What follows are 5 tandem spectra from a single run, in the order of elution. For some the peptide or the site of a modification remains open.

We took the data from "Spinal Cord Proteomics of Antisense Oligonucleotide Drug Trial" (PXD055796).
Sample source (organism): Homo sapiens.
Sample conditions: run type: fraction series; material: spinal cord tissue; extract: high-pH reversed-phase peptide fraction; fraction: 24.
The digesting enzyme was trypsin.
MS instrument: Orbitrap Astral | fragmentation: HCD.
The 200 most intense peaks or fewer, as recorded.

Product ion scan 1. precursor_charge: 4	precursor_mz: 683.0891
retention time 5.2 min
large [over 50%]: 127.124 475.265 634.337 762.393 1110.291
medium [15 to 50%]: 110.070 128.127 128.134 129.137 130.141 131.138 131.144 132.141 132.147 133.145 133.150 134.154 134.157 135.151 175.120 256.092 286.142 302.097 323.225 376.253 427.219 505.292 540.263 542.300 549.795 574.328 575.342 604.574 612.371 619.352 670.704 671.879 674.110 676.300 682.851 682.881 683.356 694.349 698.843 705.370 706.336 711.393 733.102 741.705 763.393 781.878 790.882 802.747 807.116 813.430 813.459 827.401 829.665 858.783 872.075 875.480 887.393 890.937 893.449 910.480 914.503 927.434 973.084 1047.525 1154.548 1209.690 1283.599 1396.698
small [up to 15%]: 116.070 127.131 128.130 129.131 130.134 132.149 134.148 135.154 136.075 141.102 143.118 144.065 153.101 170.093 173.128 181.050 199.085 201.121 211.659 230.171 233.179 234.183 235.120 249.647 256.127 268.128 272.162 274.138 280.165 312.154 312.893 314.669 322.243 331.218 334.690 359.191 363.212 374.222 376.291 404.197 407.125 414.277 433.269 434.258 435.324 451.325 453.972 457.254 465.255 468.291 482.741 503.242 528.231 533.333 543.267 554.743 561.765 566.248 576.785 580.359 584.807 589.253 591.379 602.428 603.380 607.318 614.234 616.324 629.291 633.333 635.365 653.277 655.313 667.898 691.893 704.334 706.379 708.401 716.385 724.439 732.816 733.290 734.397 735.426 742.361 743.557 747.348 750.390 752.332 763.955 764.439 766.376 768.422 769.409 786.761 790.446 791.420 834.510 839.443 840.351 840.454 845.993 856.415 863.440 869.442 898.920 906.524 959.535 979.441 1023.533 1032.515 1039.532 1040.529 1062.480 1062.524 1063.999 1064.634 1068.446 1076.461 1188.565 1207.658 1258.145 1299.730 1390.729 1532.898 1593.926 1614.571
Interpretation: (tmtpro)-AEEAGIGDTPSLEDEAAGHVTQAR as its M+1 isotope
Confidence in the match: almost certain, 99%
Alternative assignments: nothing close
Annotated peaks: 110.070 = imm(H), 127.124 = reporter ion, 127.131 = reporter ion, 128.127 = reporter ion, 128.130 = reporter ion, 128.134 = reporter ion, 129.131 = reporter ion, 129.137 = reporter ion, 130.134 = reporter ion, 130.141 = reporter ion, 131.138 = reporter ion, 131.144 = reporter ion, 132.141 = reporter ion, 132.147 = reporter ion, 132.149 = reporter ion, 133.145 = reporter ion, 133.150 = reporter ion, 134.148 = reporter ion, 134.154 = reporter ion, 134.157 = reporter ion, 135.151 = reporter ion, 135.154 = reporter ion, 175.120 = y1, 376.253 = b1, 427.219 = internal PSLE, 457.254 = y4-H2O, 475.265 = y4, 505.292 = b2, 574.328 = y5, 616.324 = b3-H2O, 634.337 = b3, 694.349 = y6-NH3, 698.843 = y13^2, 705.370 = b4, 706.379 = b4 iso1, 711.393 = y6, 734.397 = a5, 742.361 = y14^2, 750.390 = y7-H2O, 762.393 = b5, 763.393 = b5 iso1, 768.422 = y7, 781.878 = y15-H2O^2, 790.882 = y15^2, 839.443 = y8, 840.454 = y8 iso1, 875.480 = b6, 893.449 = y9-NH3, 898.920 = y17^2, 910.480 = y9, 914.503 = b7-H2O, 927.434 = y18^2, 1039.532 = y10, 1040.529 = y10 iso1, 1047.525 = b8, 1154.548 = y11, 1283.599 = y12, 1396.698 = y13

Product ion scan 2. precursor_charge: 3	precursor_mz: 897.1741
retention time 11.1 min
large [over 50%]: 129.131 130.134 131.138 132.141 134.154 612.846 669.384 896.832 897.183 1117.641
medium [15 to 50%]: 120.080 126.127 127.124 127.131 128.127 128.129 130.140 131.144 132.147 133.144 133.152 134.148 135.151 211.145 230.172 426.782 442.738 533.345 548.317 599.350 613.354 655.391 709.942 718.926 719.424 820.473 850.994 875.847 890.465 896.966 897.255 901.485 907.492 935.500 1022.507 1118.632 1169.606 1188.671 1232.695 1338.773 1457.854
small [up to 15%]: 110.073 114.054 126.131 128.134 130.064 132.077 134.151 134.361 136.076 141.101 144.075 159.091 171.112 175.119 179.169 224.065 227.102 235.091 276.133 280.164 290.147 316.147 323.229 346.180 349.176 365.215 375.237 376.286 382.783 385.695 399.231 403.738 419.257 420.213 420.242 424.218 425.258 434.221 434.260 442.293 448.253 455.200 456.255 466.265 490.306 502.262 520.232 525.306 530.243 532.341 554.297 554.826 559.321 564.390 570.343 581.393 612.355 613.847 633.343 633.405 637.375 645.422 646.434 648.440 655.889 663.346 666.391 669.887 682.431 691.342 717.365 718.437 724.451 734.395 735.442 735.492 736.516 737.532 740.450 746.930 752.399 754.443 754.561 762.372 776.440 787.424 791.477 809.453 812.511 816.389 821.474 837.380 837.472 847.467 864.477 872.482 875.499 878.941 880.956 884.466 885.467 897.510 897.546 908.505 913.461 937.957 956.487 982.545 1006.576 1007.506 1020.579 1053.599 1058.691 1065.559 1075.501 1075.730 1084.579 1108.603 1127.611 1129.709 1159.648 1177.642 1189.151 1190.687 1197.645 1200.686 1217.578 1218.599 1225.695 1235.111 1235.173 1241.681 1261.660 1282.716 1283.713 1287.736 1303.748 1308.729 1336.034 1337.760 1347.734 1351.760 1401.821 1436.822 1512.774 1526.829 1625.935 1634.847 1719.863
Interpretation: (tmtpro)-K(tmtpro)DEWGLVAPISPGPLTPM(ox)R as its M+1 isotope
Confidence in the match: less likely, 30%
Alternative assignments: (tmtpro)-K(tmtpro)DEWGLVAPISP(ox)GPLTPMR as its M+1 isotope, less likely, 15%
The site of the modification is ambiguous.
Annotated peaks, taking the likeliest candidate: 126.127 = reporter ion, 126.131 = reporter ion, 127.124 = reporter ion, 127.131 = reporter ion, 128.127 = reporter ion, 128.129 = reporter ion, 128.134 = reporter ion, 129.131 = reporter ion, 130.134 = reporter ion, 130.140 = reporter ion, 131.138 = reporter ion, 131.144 = reporter ion, 132.141 = reporter ion, 132.147 = reporter ion, 133.144 = reporter ion, 133.152 = reporter ion, 134.148 = reporter ion, 134.151 = reporter ion, 134.154 = reporter ion, 135.151 = reporter ion, 159.091 = imm(W), 175.119 = y1, 385.695 = y7-NH3^2, 426.782 = b2^2, 434.221 = y8-NH3^2, 442.738 = y8^2, 456.255 = y4-CH4SO, 612.846 = b5^2, 633.343 = y5, 666.391 = y6-CH4SO, 669.384 = b6^2, 669.887 = b6^2 iso1, 718.926 = b7^2, 719.424 = b7^2 iso1, 754.443 = b8^2, 787.424 = y7, 820.473 = y8-CH4SO, 821.474 = y8-CH4SO iso1, 850.994 = b10-NH3^2, 884.466 = y8, 885.467 = y8 iso1, 1020.579 = y10-CH4SO, 1084.579 = y10, 1117.641 = y11-CH4SO, 1188.671 = y12-CH4SO, 1287.736 = y13-CH4SO, 1337.760 = b6, 1338.773 = b6 iso1, 1351.760 = y13, 1436.822 = b7, 1457.854 = y15-CH4SO

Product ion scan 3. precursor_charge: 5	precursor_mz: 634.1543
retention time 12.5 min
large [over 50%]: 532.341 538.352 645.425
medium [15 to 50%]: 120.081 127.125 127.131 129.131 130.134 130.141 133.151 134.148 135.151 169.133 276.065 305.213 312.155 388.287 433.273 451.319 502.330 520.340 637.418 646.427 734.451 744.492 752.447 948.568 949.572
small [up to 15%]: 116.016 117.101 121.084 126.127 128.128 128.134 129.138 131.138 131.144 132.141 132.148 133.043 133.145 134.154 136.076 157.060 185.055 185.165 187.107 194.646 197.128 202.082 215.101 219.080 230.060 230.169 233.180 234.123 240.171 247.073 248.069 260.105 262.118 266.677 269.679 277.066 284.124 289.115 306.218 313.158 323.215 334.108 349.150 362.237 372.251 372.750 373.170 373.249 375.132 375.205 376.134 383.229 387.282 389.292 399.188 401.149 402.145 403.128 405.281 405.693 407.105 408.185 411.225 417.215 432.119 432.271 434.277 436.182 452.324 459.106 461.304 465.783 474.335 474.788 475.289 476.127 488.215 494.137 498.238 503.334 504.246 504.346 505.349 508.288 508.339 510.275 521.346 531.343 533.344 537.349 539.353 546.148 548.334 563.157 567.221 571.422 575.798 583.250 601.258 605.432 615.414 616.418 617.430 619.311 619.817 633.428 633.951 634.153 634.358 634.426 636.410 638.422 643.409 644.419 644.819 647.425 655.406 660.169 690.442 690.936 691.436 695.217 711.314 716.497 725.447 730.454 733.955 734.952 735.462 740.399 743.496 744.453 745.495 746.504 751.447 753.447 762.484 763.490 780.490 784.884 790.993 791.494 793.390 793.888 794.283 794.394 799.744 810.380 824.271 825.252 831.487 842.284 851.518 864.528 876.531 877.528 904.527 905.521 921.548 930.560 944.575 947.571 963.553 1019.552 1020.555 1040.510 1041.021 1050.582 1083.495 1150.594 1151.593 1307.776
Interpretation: (tmtpro)-GAVLVC(cam)DMSSNFLSK(tmtpro)PVDVSK(tmtpro) as its M+1 isotope
Confidence in the match: almost certain, 99%
Alternative assignments: nothing close
Annotated peaks: 120.081 = imm(F), 121.084 = imm(F) iso1, 126.127 = reporter ion, 127.125 = reporter ion, 127.131 = reporter ion, 128.128 = reporter ion, 128.134 = reporter ion, 129.131 = reporter ion, 129.138 = reporter ion, 130.134 = reporter ion, 130.141 = reporter ion, 131.138 = reporter ion, 131.144 = reporter ion, 132.141 = reporter ion, 132.148 = reporter ion, 133.043 = imm(C(cam)), 133.145 = reporter ion, 133.151 = reporter ion, 134.148 = reporter ion, 134.154 = reporter ion, 135.151 = reporter ion, 169.133 = internal PV-CO, 187.107 = internal VS, 197.128 = internal PV, 202.082 = internal SN, 215.101 = internal VD, 219.080 = internal MS, 234.123 = internal NF-CO, 247.073 = internal DM, 248.069 = internal C(cam)D-CO, 260.105 = internal VC(cam), 262.118 = internal NF, 269.679 = y2^2, 276.065 = internal C(cam)D, 277.066 = internal C(cam)D iso1, 289.115 = internal SSN, 305.213 = tag ion, 306.218 = tag ion iso1, 312.155 = internal PVD, 313.158 = internal PVD iso1, 334.108 = internal DMS, 349.150 = internal SNF, 362.237 = b1, 375.132 = internal VC(cam)D, 375.205 = internal NFL, 376.134 = internal VC(cam)D iso1, 405.281 = a2, 407.105 = internal C(cam)DM, 411.225 = internal PVDV, 433.273 = b2, 434.277 = b2 iso1, 436.182 = internal SSNF, 451.319 = y1, 452.324 = y1 iso1, 465.783 = y6-H2O^2, 474.788 = y6^2, 475.289 = y6^2 iso1, 488.215 = internal LVC(cam)D, 494.137 = internal C(cam)DMS, 504.346 = a3, 505.349 = a3 iso1, 520.340 = y2-H2O, 521.346 = y2-H2O iso1, 532.341 = b3, 533.344 = b3 iso1, 538.352 = y2, 539.353 = y2 iso1, 615.414 = internal LSK(tmtpro)-H2O, 616.418 = internal LSK(tmtpro)-H2O iso1, 617.430 = a4, 633.428 = internal LSK(tmtpro), 633.951 = precursor^5, 634.153 = precursor^5 iso1, 634.358 = precursor^5 iso2, 637.418 = y3, 638.422 = y3 iso1, 645.425 = b4, 646.427 = b4 iso1, 647.425 = b4 iso2, 690.936 = y7^2, 691.436 = y7^2 iso1, 716.497 = a5, 725.447 = y8-H2O^2, 734.451 = y8^2, 734.952 = y8^2 iso1, 744.453 = internal K(tmtpro)PVD, 744.492 = b5, 745.495 = b5 iso1, 746.504 = b5 iso2, 752.447 = y4, 753.447 = y4 iso1, 780.490 = internal FLSK(tmtpro), 790.993 = y9^2, 791.494 = y9^2 iso1, 851.518 = y5, 864.528 = y10^2, 876.531 = a6, 877.528 = a6 iso1, 904.527 = b6, 921.548 = y11^2, 930.560 = y6-H2O, 948.568 = y6, 949.572 = y6 iso1, 1019.552 = b7, 1020.555 = b7 iso1, 1150.594 = b8, 1151.593 = b8 iso1

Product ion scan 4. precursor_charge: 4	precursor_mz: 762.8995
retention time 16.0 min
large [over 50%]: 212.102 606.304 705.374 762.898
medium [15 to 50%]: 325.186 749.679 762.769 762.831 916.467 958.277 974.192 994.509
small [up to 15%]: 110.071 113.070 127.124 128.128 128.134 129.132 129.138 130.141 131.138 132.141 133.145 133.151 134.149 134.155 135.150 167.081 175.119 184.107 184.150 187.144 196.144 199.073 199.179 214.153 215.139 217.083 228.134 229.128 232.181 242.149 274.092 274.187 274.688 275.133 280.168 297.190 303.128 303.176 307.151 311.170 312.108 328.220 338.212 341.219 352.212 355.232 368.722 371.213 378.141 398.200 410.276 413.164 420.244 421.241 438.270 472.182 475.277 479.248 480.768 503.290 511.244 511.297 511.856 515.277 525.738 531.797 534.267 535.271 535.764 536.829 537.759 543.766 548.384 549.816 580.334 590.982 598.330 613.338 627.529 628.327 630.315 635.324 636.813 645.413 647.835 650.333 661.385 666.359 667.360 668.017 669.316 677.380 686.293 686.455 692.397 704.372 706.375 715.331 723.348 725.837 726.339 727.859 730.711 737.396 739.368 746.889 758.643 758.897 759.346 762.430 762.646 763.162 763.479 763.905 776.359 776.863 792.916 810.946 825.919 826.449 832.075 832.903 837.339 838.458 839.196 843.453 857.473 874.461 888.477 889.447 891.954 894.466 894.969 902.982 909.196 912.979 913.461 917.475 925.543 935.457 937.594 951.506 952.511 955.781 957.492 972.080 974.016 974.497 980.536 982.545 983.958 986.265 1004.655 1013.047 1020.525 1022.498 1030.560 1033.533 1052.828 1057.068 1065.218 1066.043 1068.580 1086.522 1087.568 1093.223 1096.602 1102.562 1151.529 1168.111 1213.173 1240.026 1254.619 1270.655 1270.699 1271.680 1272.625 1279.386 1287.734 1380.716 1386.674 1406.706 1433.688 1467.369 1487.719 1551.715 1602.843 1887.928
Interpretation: (tmtpro)-DDAVPNLIQLITNSVEM(ox)HAYTVQR as its M+1 isotope
Confidence in the match: almost certain, 99%
Alternative assignments: nothing close
Annotated peaks: 110.071 = imm(H), 127.124 = reporter ion, 128.128 = reporter ion, 128.134 = reporter ion, 129.132 = reporter ion, 129.138 = reporter ion, 130.141 = reporter ion, 131.138 = reporter ion, 132.141 = reporter ion, 133.145 = reporter ion, 133.151 = reporter ion, 134.149 = reporter ion, 134.155 = reporter ion, 135.150 = reporter ion, 175.119 = y1, 303.128 = internal TNS, 303.176 = y2, 311.170 = internal VPN, 325.186 = internal PNL, 328.220 = internal LIT, 341.219 = internal NLI, 355.232 = internal LIQ, 420.244 = b1, 438.270 = internal PNLI, 479.248 = y8-CH4SO^2, 503.290 = y4, 511.244 = y8^2, 535.271 = b2, 606.304 = b3, 666.359 = y5, 667.360 = y5 iso1, 677.380 = a4, 705.374 = b4, 706.375 = b4 iso1, 725.837 = y12^2, 726.339 = y12^2 iso1, 737.396 = y6, 762.646 = precursor^4, 762.898 = precursor^4 iso1, 776.359 = y13^2, 776.863 = y13^2 iso1, 832.903 = y14^2, 838.458 = y22^3, 874.461 = y7, 888.477 = a6, 889.447 = y15^2, 916.467 = b6, 917.475 = b6 iso1, 957.492 = y8-CH4SO, 1270.699 = b9, 1272.625 = y11-CH4SO, 1386.674 = y12-CH4SO, 1487.719 = y13-CH4SO, 1551.715 = y13, 1887.928 = y16-H2O

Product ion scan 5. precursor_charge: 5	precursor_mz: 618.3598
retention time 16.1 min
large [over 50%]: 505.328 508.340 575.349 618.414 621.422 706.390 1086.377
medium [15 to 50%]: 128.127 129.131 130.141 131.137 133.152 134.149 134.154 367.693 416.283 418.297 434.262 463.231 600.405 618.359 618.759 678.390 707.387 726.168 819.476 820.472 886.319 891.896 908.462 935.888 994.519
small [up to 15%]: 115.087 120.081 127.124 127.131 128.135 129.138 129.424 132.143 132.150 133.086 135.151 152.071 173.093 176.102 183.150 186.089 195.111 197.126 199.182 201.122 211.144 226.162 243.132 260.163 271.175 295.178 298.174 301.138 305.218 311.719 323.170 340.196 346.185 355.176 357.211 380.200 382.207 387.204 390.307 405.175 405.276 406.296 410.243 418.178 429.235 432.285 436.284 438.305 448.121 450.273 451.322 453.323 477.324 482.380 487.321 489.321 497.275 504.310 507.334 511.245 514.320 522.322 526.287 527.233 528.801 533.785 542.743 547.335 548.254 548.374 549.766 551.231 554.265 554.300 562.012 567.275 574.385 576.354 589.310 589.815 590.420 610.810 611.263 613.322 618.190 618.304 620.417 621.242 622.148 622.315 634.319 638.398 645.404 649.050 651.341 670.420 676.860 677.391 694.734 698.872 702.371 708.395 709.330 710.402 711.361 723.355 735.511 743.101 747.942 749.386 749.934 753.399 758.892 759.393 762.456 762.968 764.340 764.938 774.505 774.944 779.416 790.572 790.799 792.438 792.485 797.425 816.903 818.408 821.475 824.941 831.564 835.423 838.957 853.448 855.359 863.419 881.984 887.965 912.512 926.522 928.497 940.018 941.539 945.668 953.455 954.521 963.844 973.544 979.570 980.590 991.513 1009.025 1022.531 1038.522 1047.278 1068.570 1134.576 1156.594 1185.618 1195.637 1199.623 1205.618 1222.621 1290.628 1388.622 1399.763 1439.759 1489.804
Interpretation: (tmtpro)-GAAAMIPGPQ(deam)TVATEIRSLSPIIGK(tmtpro)
Confidence in the match: more likely than not, 75%
Alternative assignments: (tmtpro)-GAAAMIPGPQTVATEIRSLSPIIGK(tmtpro) as its M+1 isotope, less likely, 10%
Either deamidation, or the instrument picked a heavier isotope.
Annotated peaks, taking the likeliest candidate: 127.124 = reporter ion, 127.131 = reporter ion, 128.127 = reporter ion, 128.135 = reporter ion, 129.131 = reporter ion, 129.138 = reporter ion, 130.141 = reporter ion, 131.137 = reporter ion, 132.143 = reporter ion, 132.150 = reporter ion, 133.152 = reporter ion, 134.149 = reporter ion, 134.154 = reporter ion, 135.151 = reporter ion, 226.162 = y1^2, 298.174 = internal LSP, 387.204 = internal AAMI, 405.276 = a2, 416.283 = y5^2, 451.322 = y1, 504.310 = b3, 507.334 = y7-H2O^2, 508.340 = y2, 575.349 = b4, 576.354 = b4 iso1, 618.359 = precursor^5, 621.422 = y3, 678.390 = a5, 706.390 = b5, 707.387 = b5 iso1, 708.395 = b5 iso2, 819.476 = b6, 831.564 = y5, 973.544 = b8, 1199.623 = b10, 1399.763 = b12